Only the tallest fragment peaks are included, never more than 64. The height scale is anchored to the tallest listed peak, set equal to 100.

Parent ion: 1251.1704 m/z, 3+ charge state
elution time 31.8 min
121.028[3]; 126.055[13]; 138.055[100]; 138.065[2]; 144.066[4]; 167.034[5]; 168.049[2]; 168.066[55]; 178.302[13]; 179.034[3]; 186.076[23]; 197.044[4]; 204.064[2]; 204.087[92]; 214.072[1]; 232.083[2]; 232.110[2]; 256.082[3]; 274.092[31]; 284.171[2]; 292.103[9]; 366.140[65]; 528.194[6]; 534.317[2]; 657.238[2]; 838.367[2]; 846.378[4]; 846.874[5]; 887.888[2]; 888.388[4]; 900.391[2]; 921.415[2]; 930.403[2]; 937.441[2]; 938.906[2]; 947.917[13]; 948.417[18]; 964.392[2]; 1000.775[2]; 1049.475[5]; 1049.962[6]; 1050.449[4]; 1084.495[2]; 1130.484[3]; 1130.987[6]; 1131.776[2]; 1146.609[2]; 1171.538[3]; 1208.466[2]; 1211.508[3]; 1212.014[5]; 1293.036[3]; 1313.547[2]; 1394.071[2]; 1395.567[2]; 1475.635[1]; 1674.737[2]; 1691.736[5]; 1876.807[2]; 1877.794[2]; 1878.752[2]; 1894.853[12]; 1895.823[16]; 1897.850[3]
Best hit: C[Carbamidomethyl]VNFSFC[Carbamidomethyl]QDLHHK with an N-glycan of about 2060 Da, composition not settled (fairly high)
Precursor neutral mass: 3750.489 Da
Peak identities: 138.055 is HexNAc fragment | 144.066 is HexNAc fragment | 168.066 is HexNAc-2H2O | 186.076 is HexNAc-H2O | 204.087 is HexNAc | 232.110 is a2 | 274.092 is NeuAc-H2O | 284.171 is y2 | 292.103 is NeuAc | 366.140 is HexHexNAc | 528.194 is Hex2HexNAc | 534.317 is y4 | 657.238 is HexHexNAcNeuAc | 846.378 is Y0^2+ | 846.874 is Y0^2+ isotope | 937.441 is y7 | 947.917 is Y1^2+ | 948.417 is Y1^2+ isotope | 1049.475 is Y2^2+ | 1084.495 is y8 | 1130.484 is Y3^2+ | 1130.987 is Y3^2+ isotope | 1171.538 is y9 | 1211.508 is Y4^2+ | 1212.014 is Y4^2+ isotope | 1691.736 is Y0 | 1894.853 is Y1

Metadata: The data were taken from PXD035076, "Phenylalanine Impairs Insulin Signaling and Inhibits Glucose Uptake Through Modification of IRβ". In terms of species, the sample is from Homo sapiens. Protease: trypsin. Mass spectrometer Orbitrap Fusion Lumos, fragmentation HCD.